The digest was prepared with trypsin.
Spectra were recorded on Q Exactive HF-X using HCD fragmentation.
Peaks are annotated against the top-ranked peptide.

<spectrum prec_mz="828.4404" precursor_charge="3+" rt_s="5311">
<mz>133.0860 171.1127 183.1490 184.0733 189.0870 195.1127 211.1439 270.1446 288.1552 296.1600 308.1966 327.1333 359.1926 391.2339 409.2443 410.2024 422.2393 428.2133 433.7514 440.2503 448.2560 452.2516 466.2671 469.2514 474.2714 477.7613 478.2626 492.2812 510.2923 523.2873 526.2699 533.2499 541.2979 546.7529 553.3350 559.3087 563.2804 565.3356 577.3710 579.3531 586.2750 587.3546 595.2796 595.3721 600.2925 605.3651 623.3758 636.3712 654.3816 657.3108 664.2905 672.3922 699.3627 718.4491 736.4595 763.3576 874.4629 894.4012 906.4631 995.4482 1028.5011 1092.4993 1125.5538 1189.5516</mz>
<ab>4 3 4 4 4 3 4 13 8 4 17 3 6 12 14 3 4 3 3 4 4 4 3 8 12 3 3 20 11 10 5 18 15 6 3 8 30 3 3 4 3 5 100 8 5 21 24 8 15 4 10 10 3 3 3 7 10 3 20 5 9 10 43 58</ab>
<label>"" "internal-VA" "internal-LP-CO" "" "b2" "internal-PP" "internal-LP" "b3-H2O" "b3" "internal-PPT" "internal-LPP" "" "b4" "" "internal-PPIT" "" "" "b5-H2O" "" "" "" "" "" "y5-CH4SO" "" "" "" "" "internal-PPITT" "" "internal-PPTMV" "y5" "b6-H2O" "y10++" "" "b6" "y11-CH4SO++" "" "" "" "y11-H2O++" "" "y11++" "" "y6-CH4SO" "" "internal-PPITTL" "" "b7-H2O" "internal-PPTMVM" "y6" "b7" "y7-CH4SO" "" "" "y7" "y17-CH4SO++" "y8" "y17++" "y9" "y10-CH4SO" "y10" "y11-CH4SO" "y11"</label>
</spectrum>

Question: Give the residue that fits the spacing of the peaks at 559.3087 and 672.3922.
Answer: The step is 113.0835; leucine or isoleucine (L/I) has residue mass 113.0841 and matches it.

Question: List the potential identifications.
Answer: TSVASLLPPITTLPPTMVMPGM(+15.99)GR 0.98

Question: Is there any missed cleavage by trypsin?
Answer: None present.

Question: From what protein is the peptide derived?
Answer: Chorismate synthase (A0A0F7SF34), residues 387 to 410.

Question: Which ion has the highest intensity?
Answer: The peak at m/z 595.2796 is y11++: the last 11 residues (PPTMVMPGMGR), charge 2+.